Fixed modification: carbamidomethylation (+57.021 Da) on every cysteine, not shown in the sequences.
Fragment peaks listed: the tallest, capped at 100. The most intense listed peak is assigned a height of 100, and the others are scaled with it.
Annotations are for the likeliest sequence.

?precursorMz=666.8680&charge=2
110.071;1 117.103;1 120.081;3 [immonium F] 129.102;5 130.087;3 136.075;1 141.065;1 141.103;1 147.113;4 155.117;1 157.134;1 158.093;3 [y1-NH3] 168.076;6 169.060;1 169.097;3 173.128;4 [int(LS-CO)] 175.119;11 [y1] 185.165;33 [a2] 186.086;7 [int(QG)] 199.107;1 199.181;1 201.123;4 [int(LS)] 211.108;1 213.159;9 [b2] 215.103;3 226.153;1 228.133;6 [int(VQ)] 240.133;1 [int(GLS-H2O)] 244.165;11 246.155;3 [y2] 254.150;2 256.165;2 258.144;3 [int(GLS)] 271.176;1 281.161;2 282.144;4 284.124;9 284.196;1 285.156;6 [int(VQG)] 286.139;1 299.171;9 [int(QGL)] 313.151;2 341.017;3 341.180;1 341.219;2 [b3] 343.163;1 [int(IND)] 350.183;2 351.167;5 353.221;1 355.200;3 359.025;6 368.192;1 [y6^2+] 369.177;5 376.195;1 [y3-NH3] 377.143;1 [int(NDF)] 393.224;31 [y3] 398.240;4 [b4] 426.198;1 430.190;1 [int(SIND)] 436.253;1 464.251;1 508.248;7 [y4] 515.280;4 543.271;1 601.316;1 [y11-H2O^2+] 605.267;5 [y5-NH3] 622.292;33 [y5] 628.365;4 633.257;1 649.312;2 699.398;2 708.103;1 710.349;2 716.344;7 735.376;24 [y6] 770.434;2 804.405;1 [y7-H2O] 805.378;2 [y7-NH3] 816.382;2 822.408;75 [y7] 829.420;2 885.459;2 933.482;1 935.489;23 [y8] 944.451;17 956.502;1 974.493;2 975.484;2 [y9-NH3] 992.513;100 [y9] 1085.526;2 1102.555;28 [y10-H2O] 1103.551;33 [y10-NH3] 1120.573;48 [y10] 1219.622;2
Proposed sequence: IVQGLSINDFAR (very strong)
Explained intensity: 77%
Measured neutral mass: 1331.721 Da

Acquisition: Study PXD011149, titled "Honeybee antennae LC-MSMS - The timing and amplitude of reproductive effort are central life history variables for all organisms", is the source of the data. Organism: Apis mellifera. Enzyme used for proteolysis: trypsin. Spectra were acquired on Q Exactive.